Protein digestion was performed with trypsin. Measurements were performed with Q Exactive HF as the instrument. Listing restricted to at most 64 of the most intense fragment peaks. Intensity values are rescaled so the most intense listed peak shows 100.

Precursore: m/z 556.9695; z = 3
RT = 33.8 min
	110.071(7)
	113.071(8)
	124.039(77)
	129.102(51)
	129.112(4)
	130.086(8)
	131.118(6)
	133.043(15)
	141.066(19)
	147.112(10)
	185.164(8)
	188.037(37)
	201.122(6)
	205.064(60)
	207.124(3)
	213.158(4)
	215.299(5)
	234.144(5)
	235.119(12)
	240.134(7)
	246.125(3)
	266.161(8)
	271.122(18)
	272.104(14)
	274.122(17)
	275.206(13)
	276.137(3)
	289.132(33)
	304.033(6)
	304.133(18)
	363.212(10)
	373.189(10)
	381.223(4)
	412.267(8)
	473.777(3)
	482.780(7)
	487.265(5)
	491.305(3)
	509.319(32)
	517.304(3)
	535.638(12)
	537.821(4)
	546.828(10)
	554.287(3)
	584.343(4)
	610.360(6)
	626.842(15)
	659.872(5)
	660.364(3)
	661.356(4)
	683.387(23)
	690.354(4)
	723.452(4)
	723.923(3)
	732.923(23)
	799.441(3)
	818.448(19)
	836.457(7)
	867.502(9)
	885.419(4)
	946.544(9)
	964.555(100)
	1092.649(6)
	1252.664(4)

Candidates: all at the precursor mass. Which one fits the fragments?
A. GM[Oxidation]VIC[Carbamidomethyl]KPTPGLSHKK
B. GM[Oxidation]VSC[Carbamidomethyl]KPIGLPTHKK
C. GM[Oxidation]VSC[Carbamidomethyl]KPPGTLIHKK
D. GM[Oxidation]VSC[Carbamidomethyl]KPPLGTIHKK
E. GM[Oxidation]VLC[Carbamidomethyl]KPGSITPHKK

Best fit: E
b and y ions that find a matching peak: 14 for A, 9 for B, 7 for C, 7 for D and 17 for E.

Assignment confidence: 0.99
Peak identities:
imm H 110.071
y1-H2O 129.102
y1-NH3 130.086
imm C(cam) 133.043
b2-CH4SO 141.066
y1 147.112
internal-VL-CO 185.164
internal-SI 201.122
b2 205.064
internal-PH-CO 207.124
internal-VL 213.158
internal-PH 235.119
b3-CH4SO 240.134
internal-LC[Carbamidomethyl]-CO 246.125
internal-HK 266.161
internal-LC[Carbamidomethyl] 274.122
y2 275.206
a3 276.137
internal-C[Carbamidomethyl]K 289.132
b3 304.133
internal-PHK 363.212
internal-VLC[Carbamidomethyl] 373.189
y3 412.267
y9-H2O^2 473.777
y9^2 482.780
y4-H2O 491.305
y4 509.319
p-CH4SO^3 535.638
y10-H2O^2 537.821
y10^2 546.828
y5 610.360
y11^2 626.842
y12^2 683.387
y6 723.452
y13-H2O^2 723.923
y13^2 732.923
y8 867.502
y9-H2O 946.544
y9 964.555
y10 1092.649
y11 1252.664